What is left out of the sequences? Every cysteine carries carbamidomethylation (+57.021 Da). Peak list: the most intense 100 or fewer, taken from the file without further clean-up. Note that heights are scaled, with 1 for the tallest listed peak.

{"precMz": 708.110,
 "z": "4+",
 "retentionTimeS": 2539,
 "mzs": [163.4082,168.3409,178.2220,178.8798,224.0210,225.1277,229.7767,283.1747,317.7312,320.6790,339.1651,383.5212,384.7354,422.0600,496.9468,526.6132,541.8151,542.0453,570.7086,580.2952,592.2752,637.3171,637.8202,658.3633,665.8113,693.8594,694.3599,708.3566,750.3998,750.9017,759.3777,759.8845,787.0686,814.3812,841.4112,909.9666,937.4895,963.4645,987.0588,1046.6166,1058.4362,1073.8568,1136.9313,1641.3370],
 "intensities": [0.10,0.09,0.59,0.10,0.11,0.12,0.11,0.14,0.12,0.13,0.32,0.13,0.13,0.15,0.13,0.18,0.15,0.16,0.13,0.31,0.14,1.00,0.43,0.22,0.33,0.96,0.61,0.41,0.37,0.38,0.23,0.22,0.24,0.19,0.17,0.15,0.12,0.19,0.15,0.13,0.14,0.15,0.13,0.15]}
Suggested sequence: GTQYHINPTGNFIIGGPVGDCGLTGRK
Chance of being right: 90%
Monoisotopic mass: 2828.4028 Da
Matched intensity: 46%
Measured neutral mass: 2828.411 Da
Order not fixed by the main ion series: G1-N7, P8-N11, P17-V18, G19-K27
Assignments:
y13++	637.3171
y14++	693.8594
y14++ isotope	694.3599
y13++ isotope	637.8202
y15++ isotope	750.9017
y15++	750.3998
b12++	665.8113
y11++	580.2952
b7+	814.3812
y9+	963.4645
b11++	592.2752

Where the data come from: Proteins were proteolysed with trypsin. Which instrument and fragmentation? Orbitrap Fusion Lumos and HCD.